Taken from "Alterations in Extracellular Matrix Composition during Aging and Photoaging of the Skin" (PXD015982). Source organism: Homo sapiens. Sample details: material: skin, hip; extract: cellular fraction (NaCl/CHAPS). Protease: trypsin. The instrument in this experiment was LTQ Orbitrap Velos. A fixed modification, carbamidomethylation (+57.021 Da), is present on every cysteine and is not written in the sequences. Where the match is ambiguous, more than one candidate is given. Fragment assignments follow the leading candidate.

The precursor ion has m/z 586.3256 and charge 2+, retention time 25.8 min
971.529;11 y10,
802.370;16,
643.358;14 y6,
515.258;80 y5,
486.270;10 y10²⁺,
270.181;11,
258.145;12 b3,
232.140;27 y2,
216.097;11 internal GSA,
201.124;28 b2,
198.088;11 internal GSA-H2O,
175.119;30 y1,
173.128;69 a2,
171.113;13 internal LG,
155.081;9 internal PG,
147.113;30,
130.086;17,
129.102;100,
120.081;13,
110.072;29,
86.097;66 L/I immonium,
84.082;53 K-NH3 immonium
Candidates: {"SLGSALKPGEGR": "99%"}
PTMs: none | Formula: C49H86N16O17 | Calculated mass: 1170.6357 Da | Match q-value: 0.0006 | Taxon: Homo sapiens | Observed mass: 1170.637 Da | Residues whose order the peaks leave open: S1-L2, S4-L6, P8-E10